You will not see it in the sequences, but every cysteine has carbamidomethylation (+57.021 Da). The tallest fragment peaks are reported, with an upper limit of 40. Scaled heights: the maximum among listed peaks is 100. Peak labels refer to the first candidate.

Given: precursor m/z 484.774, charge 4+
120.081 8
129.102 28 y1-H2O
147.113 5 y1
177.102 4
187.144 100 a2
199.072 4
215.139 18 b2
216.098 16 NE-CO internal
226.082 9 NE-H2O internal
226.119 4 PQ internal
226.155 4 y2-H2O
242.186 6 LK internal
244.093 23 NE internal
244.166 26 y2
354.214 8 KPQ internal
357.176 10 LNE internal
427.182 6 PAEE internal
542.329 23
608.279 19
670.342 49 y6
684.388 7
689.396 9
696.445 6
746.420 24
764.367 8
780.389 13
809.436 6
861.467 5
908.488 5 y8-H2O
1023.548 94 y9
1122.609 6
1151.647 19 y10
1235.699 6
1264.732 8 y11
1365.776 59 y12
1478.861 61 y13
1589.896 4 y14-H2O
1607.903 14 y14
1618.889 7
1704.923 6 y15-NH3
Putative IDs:
1. TLNEITLKPQKPAEEPK [0.99]
PTMs: none
Molecular formula: C86H146N22O28
Bond coverage: 10 of 16
Order taken from the database: T1-L2, P9-K11, P12-E15

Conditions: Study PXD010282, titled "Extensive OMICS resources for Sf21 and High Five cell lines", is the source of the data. The study covers Spodoptera frugiperda and Trichoplusia ni. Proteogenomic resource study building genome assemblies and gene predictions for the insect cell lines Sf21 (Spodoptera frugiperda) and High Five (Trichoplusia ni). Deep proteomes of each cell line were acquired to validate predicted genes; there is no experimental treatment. Sample details: strain: High Five; material: cells; extract: tryptic peptides, high pH reversed-phase prefractionated; method: MaxQuant Andromeda peak list, HCD FTMS. Protease for the digest: trypsin. Multiply charged fragments may be listed at their singly charged m/z, since the data were charge-deconvoluted.